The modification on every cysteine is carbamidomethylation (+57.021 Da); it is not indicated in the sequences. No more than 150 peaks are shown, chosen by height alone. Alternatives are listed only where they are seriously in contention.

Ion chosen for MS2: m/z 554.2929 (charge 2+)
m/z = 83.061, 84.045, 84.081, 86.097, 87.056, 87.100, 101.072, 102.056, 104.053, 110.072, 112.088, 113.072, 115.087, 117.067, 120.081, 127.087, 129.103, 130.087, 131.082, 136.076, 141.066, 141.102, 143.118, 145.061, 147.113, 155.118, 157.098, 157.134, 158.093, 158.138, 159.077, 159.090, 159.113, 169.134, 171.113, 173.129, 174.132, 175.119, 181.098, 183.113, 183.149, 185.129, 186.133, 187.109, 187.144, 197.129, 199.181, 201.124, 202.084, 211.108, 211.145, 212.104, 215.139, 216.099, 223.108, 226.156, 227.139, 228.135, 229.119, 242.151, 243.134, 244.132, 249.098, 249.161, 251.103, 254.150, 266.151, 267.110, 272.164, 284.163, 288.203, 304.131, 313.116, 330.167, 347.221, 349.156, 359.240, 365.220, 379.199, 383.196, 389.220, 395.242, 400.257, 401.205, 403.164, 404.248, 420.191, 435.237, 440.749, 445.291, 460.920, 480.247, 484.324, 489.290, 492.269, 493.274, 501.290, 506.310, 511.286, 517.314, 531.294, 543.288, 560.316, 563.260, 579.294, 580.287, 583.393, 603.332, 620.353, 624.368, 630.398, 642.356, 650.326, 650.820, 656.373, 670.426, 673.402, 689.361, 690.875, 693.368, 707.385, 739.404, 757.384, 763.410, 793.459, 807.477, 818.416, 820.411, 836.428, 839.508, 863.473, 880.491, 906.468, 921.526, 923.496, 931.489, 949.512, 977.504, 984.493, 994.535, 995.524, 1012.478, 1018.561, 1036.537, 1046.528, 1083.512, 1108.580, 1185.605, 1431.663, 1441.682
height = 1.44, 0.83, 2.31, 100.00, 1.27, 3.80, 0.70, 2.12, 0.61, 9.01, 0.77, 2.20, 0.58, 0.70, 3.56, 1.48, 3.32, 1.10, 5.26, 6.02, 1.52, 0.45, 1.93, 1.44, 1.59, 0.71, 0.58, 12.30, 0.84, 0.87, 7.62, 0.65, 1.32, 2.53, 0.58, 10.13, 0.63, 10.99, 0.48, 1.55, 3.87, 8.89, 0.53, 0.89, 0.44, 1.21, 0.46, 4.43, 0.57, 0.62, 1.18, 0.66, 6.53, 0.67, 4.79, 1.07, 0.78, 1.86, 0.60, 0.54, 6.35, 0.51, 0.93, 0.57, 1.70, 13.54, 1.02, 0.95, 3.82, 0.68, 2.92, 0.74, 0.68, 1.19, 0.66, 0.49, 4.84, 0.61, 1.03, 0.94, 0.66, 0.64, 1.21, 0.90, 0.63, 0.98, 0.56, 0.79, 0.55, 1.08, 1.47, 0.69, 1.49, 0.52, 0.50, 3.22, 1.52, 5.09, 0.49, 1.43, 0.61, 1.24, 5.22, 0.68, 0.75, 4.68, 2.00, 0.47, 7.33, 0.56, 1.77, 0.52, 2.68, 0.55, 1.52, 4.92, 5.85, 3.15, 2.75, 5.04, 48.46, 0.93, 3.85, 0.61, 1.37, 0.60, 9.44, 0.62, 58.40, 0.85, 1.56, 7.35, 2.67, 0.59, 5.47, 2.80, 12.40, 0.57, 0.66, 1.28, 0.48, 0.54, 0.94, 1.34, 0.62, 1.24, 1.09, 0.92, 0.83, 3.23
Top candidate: ASIESNFALR
Confidence in the match: confident
Chemical formula: C48H78N14O16
Theoretical neutral mass: 1106.5720 Da
Error: -0.7 ppm
Explained intensity: 67%
Observed mass: 1106.571 Da
Order not fixed by the main ion series: none
Fragment matches: 175.119 is y1; 288.203 is y2; 359.240 is y3; 506.310 is y4; 620.353 is y5; 707.385 is y6; 836.428 is y7; 949.512 is y8; 1036.537 is y9; 159.077 is b2; 272.164 is b3; 401.205 is b4; 158.093 is y1-NH3; 603.332 is y5-NH3; 818.416 is y7-H2O; 141.066 is b2-H2O; 254.150 is b3-H2O; 383.196 is b4-H2O; 131.082 is a2; 157.134 is int. AL-CO; 173.129 is int. SI-CO; 183.113 is int. SI-H2O; 185.129 is int. AL; 201.124 is int. SI; 202.084 is int. SN; 215.139 is int. IE-CO; 243.134 is int. IE; 330.167 is int. SIE; 420.191 is int. SNFA; 84.045 is imm E-H2O; 86.097 is imm L/I; 87.056 is imm N; 102.056 is imm E; 112.088 is imm R-NH3; 120.081 is imm F; 87.100 is imm L/I isotope; 158.138 is int. AL-CO isotope; 174.132 is int. SI-CO isotope; 186.133 is int. AL isotope

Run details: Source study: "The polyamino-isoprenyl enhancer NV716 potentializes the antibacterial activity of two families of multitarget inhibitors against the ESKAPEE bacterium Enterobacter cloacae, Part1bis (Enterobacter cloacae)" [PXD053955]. The sample comes from Enterobacter cloacae. The enzyme used for digestion was trypsin. The mass spectrometer was Q Exactive Plus. Multiply charged fragments may be listed at their singly charged m/z, since the data were charge-deconvoluted.